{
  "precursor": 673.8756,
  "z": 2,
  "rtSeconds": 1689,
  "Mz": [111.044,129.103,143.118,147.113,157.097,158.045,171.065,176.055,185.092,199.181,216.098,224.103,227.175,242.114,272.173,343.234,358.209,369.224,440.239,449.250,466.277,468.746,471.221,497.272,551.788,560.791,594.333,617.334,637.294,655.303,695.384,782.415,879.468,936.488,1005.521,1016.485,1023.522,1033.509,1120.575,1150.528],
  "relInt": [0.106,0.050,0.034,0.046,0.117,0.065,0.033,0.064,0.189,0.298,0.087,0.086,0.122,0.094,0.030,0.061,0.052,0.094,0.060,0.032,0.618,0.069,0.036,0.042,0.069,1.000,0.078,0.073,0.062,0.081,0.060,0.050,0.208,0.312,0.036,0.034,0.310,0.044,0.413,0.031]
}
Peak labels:
157.097	int(PS-CO)
185.092	int(PS)
199.181	a_2
224.103	int(PSG-H2O)
227.175	b_2
242.114	int(PSG)
272.173	y_2
369.224	y_3
440.239	y_8++
449.250	y_4-NH3
466.277	y_4
468.746	y_9++
551.788	y_11-H2O++
560.791	y_11++
594.333	y_5
617.334	y_12++
695.384	y_6
782.415	y_7
879.468	y_8
936.488	y_9
1023.522	y_10
1120.575	y_11
Best match: ILPSGPSTQPPPR (0.99)
Elemental formula: C60H99N17O18 | Share of listed intensity explained: 82% | Backbone bonds with an ion: 11 of 12 | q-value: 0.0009 | Specificity: one end was not made by the enzyme

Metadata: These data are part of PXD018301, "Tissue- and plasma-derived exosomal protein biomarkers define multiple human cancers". The study covers Homo sapiens and Mus musculus. Conditions of this sample: strain: AsPC-1 (pancreatic cancer cell line); material: exosomes from cell culture supernatant; extract: sequential ultracentrifugation, tryptic digest. The protein sample was treated with trypsin for digestion. MS/MS fragmentation: HCD.